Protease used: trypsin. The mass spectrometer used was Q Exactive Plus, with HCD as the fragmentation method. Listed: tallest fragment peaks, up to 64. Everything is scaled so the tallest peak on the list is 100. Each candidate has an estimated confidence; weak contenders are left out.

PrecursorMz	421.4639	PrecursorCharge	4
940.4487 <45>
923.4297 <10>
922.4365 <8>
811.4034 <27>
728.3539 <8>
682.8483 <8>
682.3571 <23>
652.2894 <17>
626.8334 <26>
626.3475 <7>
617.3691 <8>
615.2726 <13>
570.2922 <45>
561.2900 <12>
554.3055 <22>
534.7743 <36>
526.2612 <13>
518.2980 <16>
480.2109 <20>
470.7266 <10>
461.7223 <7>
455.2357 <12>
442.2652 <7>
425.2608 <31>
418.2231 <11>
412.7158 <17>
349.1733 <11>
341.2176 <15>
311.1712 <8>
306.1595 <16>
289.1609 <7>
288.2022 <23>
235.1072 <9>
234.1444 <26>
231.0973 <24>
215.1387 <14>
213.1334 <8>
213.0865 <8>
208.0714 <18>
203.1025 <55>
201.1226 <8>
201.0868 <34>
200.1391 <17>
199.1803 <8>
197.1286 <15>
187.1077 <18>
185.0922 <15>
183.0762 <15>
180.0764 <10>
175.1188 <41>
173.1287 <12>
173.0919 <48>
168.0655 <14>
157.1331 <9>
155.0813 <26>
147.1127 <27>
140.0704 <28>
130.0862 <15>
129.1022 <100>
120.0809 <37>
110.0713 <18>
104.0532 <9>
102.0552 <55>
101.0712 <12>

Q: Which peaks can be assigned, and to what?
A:
101.0712  imm Q
102.0552  imm E
110.0713  imm H
175.1188  y1
203.1025  a2
213.0865  b2-H2O
213.1334  y3(2+)
231.0973  b2
288.2022  y2
418.2231  y10(3+)
425.2608  y3
442.2652  int. ELAK
461.7223  y7-H2O(2+)
470.7266  y7(2+)
534.7743  y8(2+)
554.3055  y4
561.2900  y9-H2O(2+)
570.2922  y9(2+)
626.8334  y10(2+)
682.3571  y5
682.8483  y11-NH3(2+)
811.4034  y6
922.4365  y7-H2O
940.4487  y7

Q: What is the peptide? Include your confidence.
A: TEAELAKEEQEHLR 99%